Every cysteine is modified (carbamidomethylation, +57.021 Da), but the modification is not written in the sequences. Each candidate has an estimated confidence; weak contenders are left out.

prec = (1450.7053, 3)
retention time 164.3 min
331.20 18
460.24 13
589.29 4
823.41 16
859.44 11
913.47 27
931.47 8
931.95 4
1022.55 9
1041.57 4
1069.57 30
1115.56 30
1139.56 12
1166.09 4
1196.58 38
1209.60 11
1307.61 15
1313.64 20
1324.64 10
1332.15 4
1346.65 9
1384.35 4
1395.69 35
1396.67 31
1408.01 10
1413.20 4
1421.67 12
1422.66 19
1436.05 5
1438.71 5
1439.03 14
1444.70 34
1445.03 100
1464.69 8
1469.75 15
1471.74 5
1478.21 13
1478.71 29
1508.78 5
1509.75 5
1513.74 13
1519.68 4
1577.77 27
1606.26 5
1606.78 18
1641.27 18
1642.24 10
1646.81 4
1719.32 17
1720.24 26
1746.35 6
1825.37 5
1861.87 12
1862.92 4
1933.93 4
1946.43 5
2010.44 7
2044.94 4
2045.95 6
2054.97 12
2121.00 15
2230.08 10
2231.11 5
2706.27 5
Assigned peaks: y3 at 331.20; y4 at 460.24; y5 at 589.29; y15^2+ at 823.41; b7 at 859.44; y8 at 913.47; y17^2+ at 931.47; a9 at 1041.57; b9 at 1069.57; y21^2+ at 1115.56; y10 at 1139.56; y22^2+ at 1166.09; y11 at 1196.58; y23^2+ at 1209.60; y12-NH3 at 1307.61; y12 at 1324.64; y13 at 1395.69; y26^2+ at 1396.67; b26^2+ at 1421.67; parent-H2O^3+ at 1444.70; parent-NH3^3+ at 1445.03; b13 at 1471.74; b27^2+ at 1478.21; b27^2+ iso1 at 1478.71; y14 at 1508.78; b28^2+ at 1513.74; b29^2+ at 1577.77; b30^2+ at 1606.26; b30^2+ iso1 at 1606.78; y31^2+ at 1641.27; b32^2+ at 1719.32; y33^2+ at 1746.35; y17 at 1861.87; b37^2+ at 2010.44; b38-H2O^2+ at 2044.94; b19 at 2121.00; y21 at 2230.08
Interpretation: EALPRYEPIPFSASMNESTPTGITDHIAQGPEPNLEESPK
Conf.: 90%
Modifications: none
Calculated mass: 4349.0798 Da
Mass error: +3.3 ppm
Share of listed intensity explained: 75%
Bonds covered: 18 of 39
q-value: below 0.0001
Species: Mus musculus
Precursor neutral mass: 4349.094 Da
Order not shown by the fragments: E1-E7, P8-I9, P10-A13, M15-E17, P20-I23, T24-D25, P31-E32, P33-L35, S38-K40

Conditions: This sample is of Mus musculus origin. Proteins extracted in 4% SDS, acetone precipitated, reduced/alkylated, LysC/trypsin digested, SDB-RPS StageTip desalted; Easy nLC 1000 with 50 cm C18 column, 240 min gradient, Q Exactive Plus DDA top10 HCD; MaxQuant LFQ. The digestion used trypsin. Which fragmentation method? HCD.